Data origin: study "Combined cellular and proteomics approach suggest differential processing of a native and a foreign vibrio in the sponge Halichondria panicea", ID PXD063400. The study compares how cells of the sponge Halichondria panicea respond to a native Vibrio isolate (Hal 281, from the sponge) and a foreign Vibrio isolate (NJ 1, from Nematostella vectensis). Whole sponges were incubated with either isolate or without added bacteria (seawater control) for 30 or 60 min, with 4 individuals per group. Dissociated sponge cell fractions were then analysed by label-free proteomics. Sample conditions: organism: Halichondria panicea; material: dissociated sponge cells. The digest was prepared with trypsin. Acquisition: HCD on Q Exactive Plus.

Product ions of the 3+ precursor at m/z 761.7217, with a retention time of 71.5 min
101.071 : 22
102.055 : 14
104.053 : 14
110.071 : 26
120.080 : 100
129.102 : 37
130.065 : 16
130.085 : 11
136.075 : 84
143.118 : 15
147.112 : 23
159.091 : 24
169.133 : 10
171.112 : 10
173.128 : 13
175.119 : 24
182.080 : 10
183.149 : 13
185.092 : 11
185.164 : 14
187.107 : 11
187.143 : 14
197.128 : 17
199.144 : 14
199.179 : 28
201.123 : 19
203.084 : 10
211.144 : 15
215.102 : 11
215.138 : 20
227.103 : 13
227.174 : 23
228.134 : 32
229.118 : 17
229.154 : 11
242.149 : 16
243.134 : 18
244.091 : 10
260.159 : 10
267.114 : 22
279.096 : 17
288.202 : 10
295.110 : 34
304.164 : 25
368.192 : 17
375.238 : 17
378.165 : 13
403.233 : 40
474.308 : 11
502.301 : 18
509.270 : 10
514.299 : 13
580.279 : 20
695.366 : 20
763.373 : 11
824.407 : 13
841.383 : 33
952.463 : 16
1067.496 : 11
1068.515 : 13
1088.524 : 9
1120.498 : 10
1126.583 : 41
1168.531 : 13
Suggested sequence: GANGIIIVYDVTDQESFTNVK
Confidence: 0.90
Close rivals: none found
Mods: none; Calculated mass: 2282.1430 Da; Mass error: +0.1 ppm; Share of listed intensity explained: 32%; Measured neutral mass: 2282.143 Da; Order taken from the database: G1-V11, S16-V20
Identified fragments:
| m/z | ion |
|---|---|
| 101.071 | a2 |
| 102.055 | imm E |
| 120.080 | imm F |
| 129.102 | y1-H2O |
| 130.085 | y1-NH3 |
| 136.075 | imm Y |
| 147.112 | y1 |
| 229.154 | y2-NH3 |
| 378.165 | internal VYD |
| 509.270 | b6-NH3 |
| 695.366 | y6 |
| 824.407 | y7 |
| 952.463 | y8 |
| 1067.496 | y9 |
| 1168.531 | y10 |